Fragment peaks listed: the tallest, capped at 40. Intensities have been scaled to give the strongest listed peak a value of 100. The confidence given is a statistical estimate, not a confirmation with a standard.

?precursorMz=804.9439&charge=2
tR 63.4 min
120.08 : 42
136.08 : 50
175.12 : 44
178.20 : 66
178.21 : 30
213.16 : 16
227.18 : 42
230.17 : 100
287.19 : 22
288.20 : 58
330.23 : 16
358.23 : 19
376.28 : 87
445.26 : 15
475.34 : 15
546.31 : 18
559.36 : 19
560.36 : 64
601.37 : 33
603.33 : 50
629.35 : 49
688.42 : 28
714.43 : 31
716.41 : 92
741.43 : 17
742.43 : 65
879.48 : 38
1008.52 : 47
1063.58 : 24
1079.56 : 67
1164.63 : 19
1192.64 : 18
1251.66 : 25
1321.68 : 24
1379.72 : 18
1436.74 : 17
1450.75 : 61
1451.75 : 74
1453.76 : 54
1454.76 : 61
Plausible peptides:
#1 [+229.1629]-GASTGIYEALELR - 99%
Chemical formula: C68[13C]4H118N17[15N]O23; Calculated mass: 1607.8722 Da; Matched intensity: 49%; Bond coverage: 12 of 12; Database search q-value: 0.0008; Precursor neutral mass: 1607.873 Da
Fragment matches: y1 at 175.12; y2 at 288.20; y5 at 601.37; y9 at 1063.58; y10 at 1164.63; y11 at 1251.66; b1 at 287.19; b2 at 358.23; b3 at 445.26; b4 at 546.31; b5 at 603.33; b6 at 716.41; b7 at 879.48; b8 at 1008.52; b9 at 1079.56; b10 at 1192.64; b11 at 1321.68; a2 at 330.23; a6 at 688.42; imm(Y) at 136.08; whole tag at 230.17

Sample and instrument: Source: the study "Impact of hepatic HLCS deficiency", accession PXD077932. Species: Mus musculus. Conditions of this sample: run type: fraction series; material: liver; genotype: Hlcs floxed; time: 24 h fasted; tmt mix: eGFP-injected control and iCre-injected Hlcs liver knockout; fraction: 13. Digest: trypsin. Acquisition details: instrument Orbitrap Fusion Lumos, fragmentation HCD.